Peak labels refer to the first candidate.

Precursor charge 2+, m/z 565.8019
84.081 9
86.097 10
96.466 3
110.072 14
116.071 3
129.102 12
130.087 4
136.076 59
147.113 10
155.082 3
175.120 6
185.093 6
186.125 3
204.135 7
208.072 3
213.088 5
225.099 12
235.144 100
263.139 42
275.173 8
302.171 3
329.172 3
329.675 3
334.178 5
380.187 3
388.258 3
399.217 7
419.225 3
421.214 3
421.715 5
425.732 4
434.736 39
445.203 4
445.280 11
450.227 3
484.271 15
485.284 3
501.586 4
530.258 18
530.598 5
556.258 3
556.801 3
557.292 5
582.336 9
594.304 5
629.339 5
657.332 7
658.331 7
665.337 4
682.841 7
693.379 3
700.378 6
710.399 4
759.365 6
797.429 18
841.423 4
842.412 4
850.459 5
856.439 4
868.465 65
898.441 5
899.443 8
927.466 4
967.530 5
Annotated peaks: {"y1+ +K": 147.113, "y2+ +G": 204.135, "y3+ +A": 275.173, "y4+ +L": 388.258, "y5+ +G": 445.280, "y6+ +H": 582.336, "y7+ +Q": 710.399, "y8+ +S": 797.429, "y8++": 399.217, "y9+ +A": 868.465, "y9++": 434.736, "y10+ +V": 967.530, "y10++": 484.271, "b2+ +YV": 263.139, "b3+ +A": 334.178, "b4+ +S": 421.214, "b8+": 856.439, "b9+ +A": 927.466, "y1-H2O+": 129.102, "y1-NH3+": 130.087, "y2-H2O+": 186.125, "y7-NH3+": 693.379, "y9-H2O+": 850.459, "y9-H2O++": 425.732, "a2+": 235.144, "precursor-H2O++": 556.801, "precursor-NH3++": 557.292, "imm(K-NH3)": 84.081, "imm(L/I)": 86.097, "imm(H)": 110.072, "imm(Y)": 136.076}
Possible peptides:
1) YVASQHGLAGK | firm
Modifications: none | Molecular formula: C50H79N15O15 | Theoretical neutral mass: 1129.5880 Da | Error: +1.1 ppm | Cleavages seen: 10 of 10 | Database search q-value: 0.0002 | From protein: Glutathione S-transferase (WBGene00099367, A0A2A6B6X0) | Protein's organism: Pristionchus pacificus | Order not shown by the fragments: none

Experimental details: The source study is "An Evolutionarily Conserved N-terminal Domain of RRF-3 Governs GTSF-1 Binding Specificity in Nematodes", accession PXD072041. Species listed for the study: Caenorhabditis briggsae and Pristionchus pacificus. The sample: material: whole animals (gravid adults); genotype: wild type; treatment: IgG control (rabbit IgG); time: adult; extract: immunoprecipitation. Cleavage enzyme: trypsin. MS/MS on Q Exactive Plus, fragmentation by HCD.